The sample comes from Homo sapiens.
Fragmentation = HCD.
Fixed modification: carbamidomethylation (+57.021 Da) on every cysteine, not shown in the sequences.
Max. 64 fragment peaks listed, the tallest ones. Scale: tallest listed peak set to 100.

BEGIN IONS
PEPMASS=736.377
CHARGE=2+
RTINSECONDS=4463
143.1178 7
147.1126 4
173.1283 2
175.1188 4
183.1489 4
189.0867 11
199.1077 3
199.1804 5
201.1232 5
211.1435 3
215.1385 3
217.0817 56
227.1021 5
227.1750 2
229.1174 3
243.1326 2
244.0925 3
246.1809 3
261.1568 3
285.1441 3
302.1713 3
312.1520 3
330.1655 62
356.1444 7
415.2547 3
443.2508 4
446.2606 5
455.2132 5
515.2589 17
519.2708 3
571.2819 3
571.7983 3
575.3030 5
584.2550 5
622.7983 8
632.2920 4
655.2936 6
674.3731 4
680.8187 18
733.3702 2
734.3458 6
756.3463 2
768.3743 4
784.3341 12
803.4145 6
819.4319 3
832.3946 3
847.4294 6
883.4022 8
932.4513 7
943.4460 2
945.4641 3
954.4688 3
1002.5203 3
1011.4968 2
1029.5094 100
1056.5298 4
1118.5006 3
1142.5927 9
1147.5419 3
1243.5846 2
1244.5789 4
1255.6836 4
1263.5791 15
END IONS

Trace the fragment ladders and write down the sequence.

The uncharged mass of the precursor at m/z 736.377 (2+) is 1470.739 Da.

y ladder, read from the C-terminal end, beginning with water plus a proton (19.018):
y1 147.1126: +128.0948 = K
y2 246.1809: +99.0683 = V
y4 446.2606: +200.0797 = a gap that fits A + E (order open)
y5 575.3030: +129.0424 = E
y6 674.3731: +99.0701 = V
y7 803.4145: +129.0414 = E
y8 932.4513: +129.0368 = E
y9 1029.5094: +97.0581 = P
y10 1142.5927: +113.0833 = L/I
y11 1255.6836: +113.0909 = L/I
Taking the last y ion from MH+ leaves 216.06 = a gap that fits D + T, or E + S (order open)

With a proton (1.007) as the starting point, the b ladder from the N-terminus reads:
b2 217.0817: +216.0744 = a gap that fits D + T, or E + S (order open)
b3 330.1655: +113.0838 = L/I
b4 443.2508: +113.0853 = L/I

Result: [216.0744 Da]LLPEEVE[200.0797 Da]VK, incomplete where a mass is shown. Mass does not tell L from I, so L stands for either.

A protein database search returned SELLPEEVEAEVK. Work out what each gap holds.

- SE: calculated 216.075, observed 216.0744
- AE: calculated 200.080, observed 200.0797
Calculated mass 1470.745 Da; observed 1470.739 Da.

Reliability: high, 99%
Assigned peaks:
m/z 147.1126: y1
m/z 183.1489: int LP-28
m/z 189.0867: a2
m/z 199.1077: int PE-28
m/z 199.1804: int LL-28
m/z 201.1232: int EV-28
m/z 211.1435: int LP
m/z 215.1385: int EL-28
m/z 217.0817: b2
m/z 227.1021: int PE
m/z 227.1750: int LL
m/z 229.1174: int EV
m/z 243.1326: int EL
m/z 246.1809: y2
m/z 302.1713: a3
m/z 312.1520: b3-18
m/z 330.1655: b3
m/z 356.1444: int PEE
m/z 415.2547: a4
m/z 443.2508: b4
m/z 446.2606: y4
m/z 455.2132: int PEEV
m/z 515.2589: y9^2
m/z 571.7983: y10^2
m/z 575.3030: y5
m/z 584.2550: int PEEVE
m/z 655.2936: int PEEVEA
m/z 674.3731: y6
m/z 803.4145: y7
m/z 932.4513: y8
m/z 1011.4968: y9-18
m/z 1029.5094: y9
m/z 1142.5927: y10
m/z 1255.6836: y11